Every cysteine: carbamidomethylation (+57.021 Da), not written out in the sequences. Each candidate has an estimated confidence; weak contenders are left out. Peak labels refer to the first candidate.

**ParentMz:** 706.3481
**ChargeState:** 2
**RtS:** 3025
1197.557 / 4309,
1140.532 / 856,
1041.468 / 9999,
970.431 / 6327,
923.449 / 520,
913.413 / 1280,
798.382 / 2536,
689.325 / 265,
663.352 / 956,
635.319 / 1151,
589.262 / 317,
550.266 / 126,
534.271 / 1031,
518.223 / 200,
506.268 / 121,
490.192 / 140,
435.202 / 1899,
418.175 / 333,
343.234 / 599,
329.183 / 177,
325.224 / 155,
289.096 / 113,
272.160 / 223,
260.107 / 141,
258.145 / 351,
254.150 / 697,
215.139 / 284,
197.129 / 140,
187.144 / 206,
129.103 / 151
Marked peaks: 129.103 [y1-H2O], 187.144 [a2], 197.129 [b2-H2O], 215.139 [b2], 254.150 [b3-H2O], 258.145 [y2-NH3], 260.107 [int VC], 272.160 [b3], 289.096 [int CQ], 329.183 [int TGVA], 418.175 [y3-NH3], 435.202 [y3], 534.271 [y4], 635.319 [y5], 798.382 [y6], 913.413 [y7], 970.431 [y8], 1041.468 [y9], 1140.532 [y10], 1197.557 [y11]
Sequences that fit:
1. LTGVAGN[Deamidated]YTVCQK, secure, 99%
Mods: deamidation on N7 | Calculated monoisotopic mass: 1410.6813 Da | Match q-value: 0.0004 | From protein: Pantetheinase (VNN1, O95497) | Protein positions: 347-359 | Protein's organism: Homo sapiens | Precursor neutral mass: 1410.682 Da

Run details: Organism of origin: Homo sapiens. Peptides were produced with trypsin as the protease. The spectra were recorded on Q Exactive.